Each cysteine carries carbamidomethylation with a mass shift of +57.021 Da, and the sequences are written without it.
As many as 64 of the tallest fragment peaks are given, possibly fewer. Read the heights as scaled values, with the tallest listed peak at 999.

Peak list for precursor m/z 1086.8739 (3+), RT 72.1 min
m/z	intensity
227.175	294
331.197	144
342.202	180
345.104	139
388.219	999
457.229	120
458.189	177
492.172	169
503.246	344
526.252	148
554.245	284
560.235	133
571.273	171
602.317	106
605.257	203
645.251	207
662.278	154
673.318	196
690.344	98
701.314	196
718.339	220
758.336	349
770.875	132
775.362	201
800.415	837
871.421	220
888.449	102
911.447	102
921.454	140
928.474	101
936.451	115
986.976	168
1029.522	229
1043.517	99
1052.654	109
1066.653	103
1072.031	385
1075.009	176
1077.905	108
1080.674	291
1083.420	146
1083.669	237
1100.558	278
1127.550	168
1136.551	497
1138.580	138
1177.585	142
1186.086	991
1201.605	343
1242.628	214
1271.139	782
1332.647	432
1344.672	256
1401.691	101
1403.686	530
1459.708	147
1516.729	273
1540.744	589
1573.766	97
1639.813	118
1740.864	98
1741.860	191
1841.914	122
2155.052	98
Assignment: ILDDNFGIVEGLMTTVHAMTATQPTVDGPSK
How sure: firm, 99%
Chemical formula: C141H228N36O48S2 | Theoretical neutral mass: 3257.5948 Da | Mass error: +1.6 ppm | Share of listed intensity explained: 81% | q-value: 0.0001 | Protein: Glyceraldehyde-3-phosphate dehydrogenase 1 (gap1, P49433) | Organism: Synechocystis sp. | Residues the ladder does not order: P24-T25, P29-K31
Fragment ions:
227.175	294	b2
331.197	144	y3
342.202	180	b3
345.104	139	int(DDN)
388.219	999	y4
457.229	120	b4
458.189	177	int(LDDN)
492.172	169	int(DDNF)
503.246	344	y5
526.252	148	unassigned
554.245	284	b5-NH3
560.235	133	unassigned
571.273	171	b5
602.317	106	y6
605.257	203	unassigned
645.251	207	unassigned
662.278	154	unassigned
673.318	196	unassigned
690.344	98	a6
701.314	196	b6-NH3
718.339	220	b6
758.336	349	b7-NH3
770.875	132	y15^2
775.362	201	b7
800.415	837	y8
871.421	220	b8-NH3
888.449	102	b8
911.447	102	y9-NH3
921.454	140	y18^2
928.474	101	y9
936.451	115	unassigned
986.976	168	y19^2
1029.522	229	y10
1043.517	99	y20^2
1052.654	109	unassigned
1066.653	103	unassigned
1072.031	385	y21^2
1075.009	176	unassigned
1077.905	108	unassigned
1080.674	291	unassigned
1083.420	146	unassigned
1083.669	237	unassigned
1100.558	278	y11
1127.550	168	y22-H2O^2
1136.551	497	y22^2
1138.580	138	unassigned
1177.585	142	unassigned
1186.086	991	y23^2
1201.605	343	y12
1242.628	214	y24^2
1271.139	782	y25^2
1332.647	432	y13
1344.672	256	y26^2
1401.691	101	y27^2
1403.686	530	y14
1459.708	147	unassigned
1516.729	273	y29^2
1540.744	589	y15
1573.766	97	unassigned
1639.813	118	y16
1740.864	98	y17
1741.860	191	y17 iso1
1841.914	122	y18
2155.052	98	unassigned

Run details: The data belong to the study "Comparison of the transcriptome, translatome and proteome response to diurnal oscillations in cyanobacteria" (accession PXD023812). The sample was prepared from Synechocystis sp. PCC 6803 substr. GT-I. Experimental condition: strain: PCC 6803 substrain GT-I; material: cells; medium: BG-11; setting: turbidostat photobioreactor, artificial day-night light regime, 7% CO2. Peptides were generated by digestion with trypsin. The spectra come from Q Exactive HF, and fragmentation was by HCD.